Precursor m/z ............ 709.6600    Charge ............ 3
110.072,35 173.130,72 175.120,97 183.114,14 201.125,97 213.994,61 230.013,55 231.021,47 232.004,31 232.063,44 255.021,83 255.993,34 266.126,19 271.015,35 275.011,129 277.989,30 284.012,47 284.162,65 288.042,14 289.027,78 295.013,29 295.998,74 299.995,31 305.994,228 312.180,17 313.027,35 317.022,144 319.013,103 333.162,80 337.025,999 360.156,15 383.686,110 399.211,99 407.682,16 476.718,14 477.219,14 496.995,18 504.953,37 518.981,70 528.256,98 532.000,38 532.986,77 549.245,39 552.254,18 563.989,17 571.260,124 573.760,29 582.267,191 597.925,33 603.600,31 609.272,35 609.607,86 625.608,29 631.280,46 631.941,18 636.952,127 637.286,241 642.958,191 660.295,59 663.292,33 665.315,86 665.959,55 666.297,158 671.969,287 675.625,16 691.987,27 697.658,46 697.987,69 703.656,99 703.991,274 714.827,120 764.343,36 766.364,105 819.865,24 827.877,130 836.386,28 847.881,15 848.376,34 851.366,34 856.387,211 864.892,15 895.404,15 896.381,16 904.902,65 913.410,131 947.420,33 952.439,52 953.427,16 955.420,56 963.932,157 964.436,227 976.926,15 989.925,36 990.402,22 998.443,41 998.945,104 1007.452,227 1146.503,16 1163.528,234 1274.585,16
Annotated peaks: y1 175.12 | y2 312.18 | y3 399.21 | y4 528.26 | y5 665.32 | y5²⁺ 333.16 | y6 766.36 | y6²⁺ 383.69 | y7 895.40 | y8 952.44 | y8²⁺ 476.72 | y10 1163.53 | y10²⁺ 582.27 | y12²⁺ 714.83 | y14²⁺ 827.88 | y15²⁺ 856.39 | y16²⁺ 913.41 | y16³⁺ 609.27 | y17²⁺ 963.93 | y17³⁺ 642.96 | y18²⁺ 1007.45 | y18³⁺ 671.97 | b2 201.13 | b8 836.39 | b16²⁺ 864.89 | b18²⁺ 976.93 | y10-NH3 1146.50 | y10-NH3²⁺ 573.76 | y11-H2O²⁺ 637.29 | y15-NH3²⁺ 847.88 | y16-NH3²⁺ 904.90 | y17-NH3²⁺ 955.42 | y18-H2O²⁺ 998.44 | y18-NH3²⁺ 998.95 | b2-H2O 183.11 | b3-H2O 284.16 | b9-NH3 947.42 | a2 173.13 | precursor-H2O³⁺ 703.66 | precursor-NH3³⁺ 703.99 | internal HQ 266.13 | internal STNG 360.16 | imm H 110.07 | y8²⁺ M+1 477.22 | y17²⁺ M+1 964.44
Candidates, best first:
1. ISTNGPEHQPNGETHESHR: 0.90
Mods: none
Molecular formula: C86H131N31O33
Calculated mass: 2125.9526 Da
Precursor mass error: +2.6 ppm
Bonds covered: 16 of 18
Precursor neutral mass: 2125.958 Da
Order not shown by the fragments: P6-E7, P10-N11

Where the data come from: The origin of the sample is Homo sapiens. The technique used to fragment the peptides was HCD.